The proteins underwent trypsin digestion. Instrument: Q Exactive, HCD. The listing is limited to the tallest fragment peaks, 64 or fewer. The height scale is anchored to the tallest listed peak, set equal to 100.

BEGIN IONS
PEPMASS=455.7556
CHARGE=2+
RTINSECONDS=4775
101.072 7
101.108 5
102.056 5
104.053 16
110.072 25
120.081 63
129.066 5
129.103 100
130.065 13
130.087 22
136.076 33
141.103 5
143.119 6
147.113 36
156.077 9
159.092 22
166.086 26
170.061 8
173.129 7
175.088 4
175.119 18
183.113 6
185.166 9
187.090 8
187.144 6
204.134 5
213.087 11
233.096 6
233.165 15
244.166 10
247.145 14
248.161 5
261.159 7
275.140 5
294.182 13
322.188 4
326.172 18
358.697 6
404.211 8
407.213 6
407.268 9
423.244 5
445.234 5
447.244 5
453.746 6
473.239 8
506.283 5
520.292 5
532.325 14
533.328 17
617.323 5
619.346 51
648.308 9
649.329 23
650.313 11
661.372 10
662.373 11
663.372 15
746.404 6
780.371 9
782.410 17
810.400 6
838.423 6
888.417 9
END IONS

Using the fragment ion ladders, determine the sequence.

For precursor m/z 455.7556 and charge 2+: neutral mass 909.497 Da.

The y ions, taken from the C-terminus, build up from water plus a proton (19.018):
y1 147.113: +128.095 = K
y2 294.182: +147.069 = F
y3 407.268: +113.086 = L/I
y5 619.346: +212.078 = a mass that would fit D + P
y6 782.410: +163.064 = Y
Subtracting the last y ion from MH+: 128.09 = K

So far the sequence reads KY<gap 212.078>LFK, with masses in place of the unread parts. Read L as L or I.

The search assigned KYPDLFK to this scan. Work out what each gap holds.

- PD: calculated 212.080, observed 212.078
Whole peptide: calculated 909.496 Da, measured 909.497.

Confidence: 0.98
What each peak is: a1 101.11 | F immonium 120.08 | y1-H2O 129.10 | y1-NH3 130.09 | Y immonium 136.08 | y1 147.11 | b2-NH3 275.14 | y2 294.18 | int PDL 326.17 | y3 407.27 | parent-NH3++ 447.24 | int PDLF 473.24 | y5 619.35 | y6 782.41